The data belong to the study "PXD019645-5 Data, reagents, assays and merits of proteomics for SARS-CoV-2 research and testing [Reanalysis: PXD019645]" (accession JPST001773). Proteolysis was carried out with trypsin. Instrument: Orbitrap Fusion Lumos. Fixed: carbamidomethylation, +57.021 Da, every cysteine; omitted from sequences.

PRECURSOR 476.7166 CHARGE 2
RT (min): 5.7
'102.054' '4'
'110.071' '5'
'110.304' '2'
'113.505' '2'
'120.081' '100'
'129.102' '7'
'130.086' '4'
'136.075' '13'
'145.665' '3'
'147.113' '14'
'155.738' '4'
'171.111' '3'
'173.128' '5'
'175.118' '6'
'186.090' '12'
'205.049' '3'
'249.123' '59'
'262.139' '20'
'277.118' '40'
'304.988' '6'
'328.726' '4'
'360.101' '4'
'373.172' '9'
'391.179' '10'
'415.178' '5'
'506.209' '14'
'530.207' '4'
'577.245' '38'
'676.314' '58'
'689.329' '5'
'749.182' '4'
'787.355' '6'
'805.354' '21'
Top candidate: FEVADEDK
Probability correct: 0.99
Elemental formula: C41H61N9O17
Calculated mass: 951.4185 Da
Bonds covered: 7 of 7
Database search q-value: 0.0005
Stretches of unproven order: none
Annotation: 102.054 = imm E; 120.081 = imm F; 129.102 = y1-H2O; 130.086 = y1-NH3; 147.113 = y1; 171.111 = int(VA); 249.123 = a2; 262.139 = y2; 277.118 = b2; 360.101 = int(DED); 373.172 = y3-H2O; 391.179 = y3; 415.178 = int(EVAD); 506.209 = y4; 577.245 = y5; 676.314 = y6; 805.354 = y7